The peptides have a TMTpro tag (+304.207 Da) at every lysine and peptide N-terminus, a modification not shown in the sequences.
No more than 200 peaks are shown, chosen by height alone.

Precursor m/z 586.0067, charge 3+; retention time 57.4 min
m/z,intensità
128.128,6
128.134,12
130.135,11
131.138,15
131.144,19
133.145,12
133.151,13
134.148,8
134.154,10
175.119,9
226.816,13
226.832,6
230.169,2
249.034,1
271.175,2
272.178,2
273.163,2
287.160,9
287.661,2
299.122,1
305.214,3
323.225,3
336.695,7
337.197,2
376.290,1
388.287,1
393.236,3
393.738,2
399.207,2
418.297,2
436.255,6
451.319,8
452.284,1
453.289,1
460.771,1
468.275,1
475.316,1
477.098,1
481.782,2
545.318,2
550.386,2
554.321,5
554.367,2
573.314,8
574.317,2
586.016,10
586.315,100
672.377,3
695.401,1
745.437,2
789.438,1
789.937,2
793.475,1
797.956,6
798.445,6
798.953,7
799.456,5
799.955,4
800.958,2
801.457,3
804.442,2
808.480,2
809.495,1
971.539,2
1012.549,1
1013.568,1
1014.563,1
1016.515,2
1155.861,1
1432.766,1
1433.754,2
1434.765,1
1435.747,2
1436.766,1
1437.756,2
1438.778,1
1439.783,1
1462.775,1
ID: MHVLYSGNVK (near certain, 99%)
Elemental formula: C67[13C]14H132N16[15N]4O20S | Calculated mass: 1754.9999 Da | Backbone bonds with an ion: 7 of 9 | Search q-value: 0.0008 | Taxon: Bdellovibrio bacteriovorus | Residues the ladder does not order: S6-N8
Explained peaks: tag reporter 131.14 | tag reporter 131.14 | tag reporter 133.15 | tag reporter 133.15 | tag reporter 128.13 | tag reporter 130.14 | tag reporter 134.15 | b2++ 287.16 | y1 451.32 | tag reporter 134.15 | b2 573.31 | b3++ 336.70 | tag reporter 128.13 | b1 436.26 | b4++ 393.24 | whole tag 305.21 | b3 672.38 | y2 550.39 | b3++ isotope 337.20 | b2++ isotope 287.66 | y6 971.54 | b2 isotope 574.32 | a2 545.32 | y5 808.48 | b4++ isotope 393.74

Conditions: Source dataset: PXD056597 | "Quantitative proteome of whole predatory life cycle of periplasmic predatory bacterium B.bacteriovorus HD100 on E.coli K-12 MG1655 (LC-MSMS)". Derived from Bdellovibrio bacteriovorus HD100. Conditions of this sample: strain: HD100 and K-12 MG1655; material: cell pellet; genotype: wild type; medium: Ca/HEPES buffer. The protease here was trypsin. Spectrometer: Orbitrap Fusion Lumos.